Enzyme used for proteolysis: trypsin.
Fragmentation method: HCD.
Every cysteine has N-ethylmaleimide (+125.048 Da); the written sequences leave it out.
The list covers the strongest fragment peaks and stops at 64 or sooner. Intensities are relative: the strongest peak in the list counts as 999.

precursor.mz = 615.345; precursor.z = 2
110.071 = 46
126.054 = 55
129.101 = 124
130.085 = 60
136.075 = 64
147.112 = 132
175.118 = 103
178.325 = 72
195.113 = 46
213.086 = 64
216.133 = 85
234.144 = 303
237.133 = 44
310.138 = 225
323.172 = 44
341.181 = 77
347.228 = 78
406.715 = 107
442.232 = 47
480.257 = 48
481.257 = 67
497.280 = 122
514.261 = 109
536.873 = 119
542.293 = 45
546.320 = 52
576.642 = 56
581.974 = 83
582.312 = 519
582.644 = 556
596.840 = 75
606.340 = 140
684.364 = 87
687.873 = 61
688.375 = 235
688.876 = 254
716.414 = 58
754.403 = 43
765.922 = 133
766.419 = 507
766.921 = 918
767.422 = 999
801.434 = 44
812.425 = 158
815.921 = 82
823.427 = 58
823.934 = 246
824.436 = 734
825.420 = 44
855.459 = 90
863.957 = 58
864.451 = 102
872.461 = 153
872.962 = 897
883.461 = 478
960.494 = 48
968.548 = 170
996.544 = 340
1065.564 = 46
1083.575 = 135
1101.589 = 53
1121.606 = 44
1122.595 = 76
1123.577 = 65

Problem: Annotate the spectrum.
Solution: 883.461 = b9, 996.544 = b10, 234.144 = y2, 968.548 = a10, 812.425 = b8, 606.340 = precursor-H2O^2, 1083.575 = b11, 147.112 = y1, 129.101 = y1-H2O, 514.261 = b4, 406.715 = b8^2, 684.364 = b6, 216.133 = y2-H2O, 347.228 = y3, 130.085 = y1-NH3, 546.320 = y6, 960.494 = y10, 442.232 = b9^2, 1065.564 = b11-H2O, 542.293 = b11^2

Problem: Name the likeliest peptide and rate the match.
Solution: LREDGLGAALSK (99%)

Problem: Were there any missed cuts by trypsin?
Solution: Missed cleavages: 1; C-terminal to R2.

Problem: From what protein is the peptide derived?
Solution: RHTO0S25e01486g1_1 (RHTO0S_25e01486g, A0A061BIW9, Rhodotorula toruloides), residues 96 to 107; the same sequence is also encoded elsewhere (other genes: 2).

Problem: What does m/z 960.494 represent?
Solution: m/z 960.494: y10, the last 10 residues (EDGLGAALSK), charge 1+.